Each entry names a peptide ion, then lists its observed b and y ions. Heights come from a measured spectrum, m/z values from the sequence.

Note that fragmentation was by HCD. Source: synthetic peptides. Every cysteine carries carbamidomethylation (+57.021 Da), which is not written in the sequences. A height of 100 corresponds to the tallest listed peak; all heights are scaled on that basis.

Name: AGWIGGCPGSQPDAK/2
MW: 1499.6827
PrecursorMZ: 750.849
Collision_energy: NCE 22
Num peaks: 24
147.113 3 y1
218.150 8 y2
315.145 45 b3
333.177 1 y3
428.229 28 b4
430.230 48 y4
480.216 1 y9^2
485.251 12 b5
542.272 7 b6
558.288 6 y5
593.780 32 y12^2
645.320 2 y6
686.819 18 y13^2
702.303 35 b7
715.330 3 y14^2
799.394 68 y8
943.409 4 b10
959.425 11 y9
1016.447 28 y10
1071.468 26 b11
1073.468 100 y11
1186.552 13 y12
1283.547 4 b13
1354.584 3 b14

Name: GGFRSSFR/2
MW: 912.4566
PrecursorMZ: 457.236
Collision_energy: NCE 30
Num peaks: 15
115.050 7 b2
175.119 79 y1
262.119 6 b3
296.646 1 b6^2
322.187 9 y2
326.680 6 y5^2
370.180 1 b7^2
400.214 7 y6^2
409.219 23 y3
418.220 17 b4
428.725 3 y7^2
496.251 100 y4
505.252 7 b5
592.284 27 b6
739.352 47 b7

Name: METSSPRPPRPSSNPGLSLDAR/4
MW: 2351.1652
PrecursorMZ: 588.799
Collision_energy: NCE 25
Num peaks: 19
246.156 29 y2
261.090 29 b2
281.153 3 y5^2
337.695 4 y6^2
361.183 8 y3
414.732 8 y8^2
474.267 8 y4
560.270 12 b16^3
561.299 26 y5
597.965 3 b17^3
635.341 3 y18^3
664.352 10 y19^3
674.383 5 y6
698.035 100 y20^3
741.049 67 y21^3
762.865 22 b14^2
839.902 29 b16^2
896.444 9 b17^2
996.502 3 b19^2

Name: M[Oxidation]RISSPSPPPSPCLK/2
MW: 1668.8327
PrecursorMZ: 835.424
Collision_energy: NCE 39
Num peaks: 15
147.113 46 y1
260.197 32 y2
304.144 6 b2
420.228 31 y3
436.718 10 b8^2
485.245 7 b9^2
517.280 100 y4
591.292 19 b5
604.312 12 y5
701.365 25 y6
775.377 77 b7
798.418 66 y7
895.471 34 y8
1079.555 4 y10
1153.567 7 b11

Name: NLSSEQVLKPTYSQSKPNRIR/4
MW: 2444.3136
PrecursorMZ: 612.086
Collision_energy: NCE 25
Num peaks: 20
175.119 1 y1
228.134 13 b2
315.166 1 b3
482.932 1 y12^3
525.630 2 y13^3
531.241 1 b5
543.312 1 y9^2
563.325 1 y14^3
596.348 1 y15^3
599.327 1 b11^2
639.034 3 y16^3
682.048 2 y17^3
711.059 13 y18^3
723.894 7 y12^2
740.069 100 y19^3
777.764 4 y20^3
787.942 1 y13^2
844.484 2 y14^2
871.452 1 b8
894.018 1 y15^2

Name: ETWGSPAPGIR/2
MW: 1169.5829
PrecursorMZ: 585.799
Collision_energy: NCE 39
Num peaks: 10
175.119 18 y1
231.098 4 b2
305.687 4 y6^2
345.224 1 y3
442.277 38 y4
513.314 11 y5
610.367 100 y6
697.399 22 y7
754.421 69 y8
940.500 20 y9